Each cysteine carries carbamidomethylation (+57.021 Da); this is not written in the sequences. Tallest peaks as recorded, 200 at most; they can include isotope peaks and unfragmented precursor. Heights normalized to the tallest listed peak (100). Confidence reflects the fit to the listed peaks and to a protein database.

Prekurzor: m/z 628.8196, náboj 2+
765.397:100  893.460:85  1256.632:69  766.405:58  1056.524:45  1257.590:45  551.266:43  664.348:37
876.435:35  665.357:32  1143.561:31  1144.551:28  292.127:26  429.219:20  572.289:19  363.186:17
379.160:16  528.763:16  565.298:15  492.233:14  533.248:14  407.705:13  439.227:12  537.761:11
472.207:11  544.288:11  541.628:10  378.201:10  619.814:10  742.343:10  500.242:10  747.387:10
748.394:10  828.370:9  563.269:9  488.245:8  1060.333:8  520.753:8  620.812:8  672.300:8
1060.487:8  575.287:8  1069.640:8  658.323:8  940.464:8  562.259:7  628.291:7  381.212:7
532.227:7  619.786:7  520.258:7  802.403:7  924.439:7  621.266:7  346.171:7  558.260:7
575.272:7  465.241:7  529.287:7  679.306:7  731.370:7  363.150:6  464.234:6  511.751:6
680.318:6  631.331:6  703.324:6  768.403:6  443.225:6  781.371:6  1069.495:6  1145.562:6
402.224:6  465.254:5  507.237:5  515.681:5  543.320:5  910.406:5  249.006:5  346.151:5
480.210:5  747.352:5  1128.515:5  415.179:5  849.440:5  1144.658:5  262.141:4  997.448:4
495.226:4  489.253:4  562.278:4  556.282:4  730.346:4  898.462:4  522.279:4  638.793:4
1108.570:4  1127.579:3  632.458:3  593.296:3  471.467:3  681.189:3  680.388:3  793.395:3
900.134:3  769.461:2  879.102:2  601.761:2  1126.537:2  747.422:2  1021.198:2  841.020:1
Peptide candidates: {"ISYQTLSTTDK": "99%"}
Mods: none | Chemical formula: C54H89N13O21 | Monoisotopic mass: 1255.6296 Da | Backbone bonds with an ion: 9 of 10 | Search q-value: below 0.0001 | Protein: GTP pyrophosphokinase (SAMN05444388_10639, A0A1M5PTW2) | Protein positions: 23-33 | Organism: Flavobacterium johnsoniae | Precursor neutral mass: 1255.625 Da
Assigned peaks: 262.141 [y2], 292.127 [YQ internal], 346.171 [b3-H2O], 363.186 [y3], 379.160 [SYQ internal], 464.234 [y4], 480.210 [SYQT internal], 520.258 [y9-NH3^2], 528.763 [y9^2], 533.248 [y5-H2O], 551.266 [y5], 563.269 [y10-H2O^2], 565.298 [a5], 572.289 [y10^2], 575.287 [b5-H2O], 593.296 [b5], 619.814 [parent-H2O^2], 664.348 [y6], 665.357 [y6 13C], 747.387 [y7-H2O], 765.397 [y7], 766.405 [y7 13C], 793.395 [b7], 876.435 [b8-H2O], 893.460 [y8], 1056.524 [y9], 1126.537 [y10-NH3], 1143.561 [y10], 1256.632 [parent]

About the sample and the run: Sampled organism(s): Flavobacterium johnsoniae. Experimental condition: medium: CYE medium. The proteins had been digested by trypsin. Source instrument: timsTOF Pro.